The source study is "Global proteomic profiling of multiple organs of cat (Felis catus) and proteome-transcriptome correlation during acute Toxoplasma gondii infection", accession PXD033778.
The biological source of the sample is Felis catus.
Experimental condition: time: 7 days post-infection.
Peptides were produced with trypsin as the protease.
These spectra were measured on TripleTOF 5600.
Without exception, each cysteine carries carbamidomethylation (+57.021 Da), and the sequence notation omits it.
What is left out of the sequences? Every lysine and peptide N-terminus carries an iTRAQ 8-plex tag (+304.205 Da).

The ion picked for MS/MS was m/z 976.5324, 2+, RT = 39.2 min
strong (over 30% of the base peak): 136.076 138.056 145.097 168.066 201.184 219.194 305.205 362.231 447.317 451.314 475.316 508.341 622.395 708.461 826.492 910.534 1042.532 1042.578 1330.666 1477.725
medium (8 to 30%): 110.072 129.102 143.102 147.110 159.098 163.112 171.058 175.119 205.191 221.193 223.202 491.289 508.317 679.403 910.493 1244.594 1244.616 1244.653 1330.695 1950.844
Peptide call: GIFGFTDSDSIGK
Match probability: 0.99
Theoretical neutral mass: 1951.0512 Da | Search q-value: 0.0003 | Organism: Felis catus | Residues the ladder does not order: T6-D7, S8-D9, S10-I11
Peak annotations: y1 +K 451.31 | y2 +G 508.34 | y4 +SI 708.46 | y6 +SD 910.49 | y10 1330.67 | y11 +F 1477.73 | b1 +G 362.23 | b2 +I 475.32 | b3 +F 622.40 | b4 +G 679.40 | b5 +F 826.49 | b7 +TD 1042.53 | b9 +SD 1244.62 | a2 447.32